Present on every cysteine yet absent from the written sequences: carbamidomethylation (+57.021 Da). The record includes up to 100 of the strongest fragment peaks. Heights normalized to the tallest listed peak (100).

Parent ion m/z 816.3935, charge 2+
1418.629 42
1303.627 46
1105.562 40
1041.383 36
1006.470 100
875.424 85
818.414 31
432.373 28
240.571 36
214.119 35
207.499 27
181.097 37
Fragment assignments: 818.414 = y(6); 875.424 = y(7) +G; 1006.470 = y(8) +M; 1303.627 = y(11) +PTV; 214.119 = b(2) +VN
Peptide: VNDPTVMGWNEEIK
Reliability: highly likely, 90%
Other contenders: none
Elemental formula: C71H110N18O24S | Intensity explained: 55% | Bond coverage: 5 of 13 | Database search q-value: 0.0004 | Precursor neutral mass: 1630.772 Da | Order not shown by the fragments: V1-N2, P4-V6, W9-K14

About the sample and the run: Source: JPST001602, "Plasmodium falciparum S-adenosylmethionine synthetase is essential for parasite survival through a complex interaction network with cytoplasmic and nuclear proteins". Recorded for this sample: organism: Plasmodium falciparum; strain: NF54; extract: streptavidin pull-down of biotinylated proteins; method: nanoLC-MS/MS Orbitrap Exploris 480 DDA positive mode. The digesting enzyme was trypsin. Acquired with HCD fragmentation.